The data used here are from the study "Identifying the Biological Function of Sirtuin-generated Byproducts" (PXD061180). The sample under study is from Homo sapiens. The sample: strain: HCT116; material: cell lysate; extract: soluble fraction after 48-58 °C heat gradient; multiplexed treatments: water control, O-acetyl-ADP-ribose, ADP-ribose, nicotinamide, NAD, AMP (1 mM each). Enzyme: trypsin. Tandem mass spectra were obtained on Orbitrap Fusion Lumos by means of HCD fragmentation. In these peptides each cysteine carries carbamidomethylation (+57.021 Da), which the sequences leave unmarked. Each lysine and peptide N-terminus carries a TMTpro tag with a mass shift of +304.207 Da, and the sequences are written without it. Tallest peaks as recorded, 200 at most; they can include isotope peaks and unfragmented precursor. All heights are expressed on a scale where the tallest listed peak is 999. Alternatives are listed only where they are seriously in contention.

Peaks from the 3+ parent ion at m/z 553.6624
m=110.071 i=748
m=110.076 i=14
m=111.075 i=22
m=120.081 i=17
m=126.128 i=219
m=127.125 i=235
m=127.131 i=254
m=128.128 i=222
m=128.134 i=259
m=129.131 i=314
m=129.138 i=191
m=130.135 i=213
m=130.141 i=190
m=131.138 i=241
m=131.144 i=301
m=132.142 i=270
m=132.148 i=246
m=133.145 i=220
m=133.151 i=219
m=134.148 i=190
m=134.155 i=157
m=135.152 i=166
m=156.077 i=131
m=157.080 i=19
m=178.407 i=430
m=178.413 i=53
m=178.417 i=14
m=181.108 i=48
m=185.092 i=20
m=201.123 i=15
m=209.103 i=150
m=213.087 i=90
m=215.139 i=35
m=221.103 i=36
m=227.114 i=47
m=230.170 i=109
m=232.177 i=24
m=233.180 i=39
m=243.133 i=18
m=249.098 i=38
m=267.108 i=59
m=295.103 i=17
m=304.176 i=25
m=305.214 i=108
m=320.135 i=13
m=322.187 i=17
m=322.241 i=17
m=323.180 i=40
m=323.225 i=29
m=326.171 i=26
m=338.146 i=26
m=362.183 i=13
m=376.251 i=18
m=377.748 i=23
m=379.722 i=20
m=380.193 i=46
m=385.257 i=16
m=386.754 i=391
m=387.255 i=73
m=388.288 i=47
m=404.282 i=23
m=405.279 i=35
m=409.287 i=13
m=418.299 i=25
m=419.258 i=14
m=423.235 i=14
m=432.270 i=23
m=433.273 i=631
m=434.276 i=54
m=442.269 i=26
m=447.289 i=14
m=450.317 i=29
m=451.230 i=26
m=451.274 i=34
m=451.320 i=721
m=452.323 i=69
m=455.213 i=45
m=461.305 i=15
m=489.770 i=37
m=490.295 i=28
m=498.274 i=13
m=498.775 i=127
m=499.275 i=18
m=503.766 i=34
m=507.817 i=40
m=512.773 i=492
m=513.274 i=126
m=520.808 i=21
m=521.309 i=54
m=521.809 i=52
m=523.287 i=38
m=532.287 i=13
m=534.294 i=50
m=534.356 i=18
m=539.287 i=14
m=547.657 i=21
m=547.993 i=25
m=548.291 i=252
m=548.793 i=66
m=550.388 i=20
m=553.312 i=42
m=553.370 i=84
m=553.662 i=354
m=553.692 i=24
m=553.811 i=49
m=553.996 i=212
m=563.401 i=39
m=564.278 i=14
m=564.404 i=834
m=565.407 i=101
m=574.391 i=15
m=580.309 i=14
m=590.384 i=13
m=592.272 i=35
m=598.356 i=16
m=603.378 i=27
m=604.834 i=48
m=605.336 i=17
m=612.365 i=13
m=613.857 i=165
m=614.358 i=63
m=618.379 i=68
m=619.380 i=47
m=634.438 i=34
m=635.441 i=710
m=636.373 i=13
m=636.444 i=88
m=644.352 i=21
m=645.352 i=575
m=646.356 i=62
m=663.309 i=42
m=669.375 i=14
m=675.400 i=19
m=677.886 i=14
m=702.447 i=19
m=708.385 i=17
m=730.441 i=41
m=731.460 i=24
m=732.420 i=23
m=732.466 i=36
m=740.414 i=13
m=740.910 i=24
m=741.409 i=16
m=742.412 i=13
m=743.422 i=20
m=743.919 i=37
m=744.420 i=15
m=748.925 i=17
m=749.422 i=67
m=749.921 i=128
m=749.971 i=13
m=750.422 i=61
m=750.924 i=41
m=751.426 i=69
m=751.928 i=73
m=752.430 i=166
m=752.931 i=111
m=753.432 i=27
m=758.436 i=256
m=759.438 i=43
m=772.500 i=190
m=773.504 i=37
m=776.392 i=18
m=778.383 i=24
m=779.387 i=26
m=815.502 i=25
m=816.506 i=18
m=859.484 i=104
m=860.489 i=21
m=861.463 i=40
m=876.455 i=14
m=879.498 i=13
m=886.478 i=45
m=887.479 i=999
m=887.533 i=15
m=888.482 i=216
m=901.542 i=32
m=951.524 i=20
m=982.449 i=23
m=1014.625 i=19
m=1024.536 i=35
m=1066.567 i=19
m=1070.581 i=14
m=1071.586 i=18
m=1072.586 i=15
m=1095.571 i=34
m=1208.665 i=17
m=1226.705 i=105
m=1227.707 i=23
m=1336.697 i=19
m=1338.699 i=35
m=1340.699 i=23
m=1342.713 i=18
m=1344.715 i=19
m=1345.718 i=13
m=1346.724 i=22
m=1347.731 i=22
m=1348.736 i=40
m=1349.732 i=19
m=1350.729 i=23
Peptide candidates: {"QPDLEHALK": "almost certain"}
Molecular formula: C62[13C]14H125N15[15N]4O21; Calculated monoisotopic mass: 1657.9649 Da; Precursor error: +0.3 ppm; Protein match: Ribosome-releasing factor 2, mitochondrial (GFM2, Q969S9)
Identified fragments:
mz,ion
110.071,immonium H
111.075,immonium H+i
126.128,tag reporter
127.125,tag reporter
127.131,tag reporter
128.128,tag reporter
128.134,tag reporter
129.131,tag reporter
129.138,tag reporter
130.135,tag reporter
130.141,tag reporter
131.138,tag reporter
131.144,tag reporter
132.142,tag reporter
132.148,tag reporter
133.145,tag reporter
133.151,tag reporter
134.148,tag reporter
134.155,tag reporter
135.152,tag reporter
181.108,HA-CO internal
185.092,PD-CO internal
209.103,HA internal
213.087,PD internal
215.139,LE-CO internal
243.133,LE internal
249.098,EH-H2O internal
267.108,EH internal
305.214,cleaved tag
320.135,EHA-H2O internal
322.187,HAL internal
326.171,PDL internal
338.146,EHA internal
362.183,LEH-H2O internal
380.193,LEH internal
386.754,y4^2
387.255,y4^2+i
405.279,a1
433.273,b1
434.276,b1+i
442.269,y5-H2O^2
451.230,LEHA internal
451.274,y5^2
451.320,y1
452.323,y1+i
455.213,PDLE internal
503.766,b6-H2O^2
507.817,y6^2
512.773,b6^2
513.274,b6^2+i
539.287,b7-H2O^2
547.657,p-H2O^3
547.993,p-H2O^3+i
548.291,b7^2
548.793,b7^2+i
553.662,p^3
553.996,p^3+i
564.404,y2
565.407,y2+i
592.272,PDLEH internal
604.834,b8^2
605.336,b8^2+i
613.857,y8^2
614.358,y8^2+i
635.441,y3
636.444,y3+i
645.352,b3
646.356,b3+i
663.309,PDLEHA internal
730.441,a4
758.436,b4
759.438,b4+i
772.500,y4
773.504,y4+i
859.484,a5
860.489,a5+i
887.479,b5
888.482,b5+i
901.542,y5
1014.625,y6
1024.536,b6
1095.571,b7
1208.665,b8
1226.705,y8
1227.707,y8+i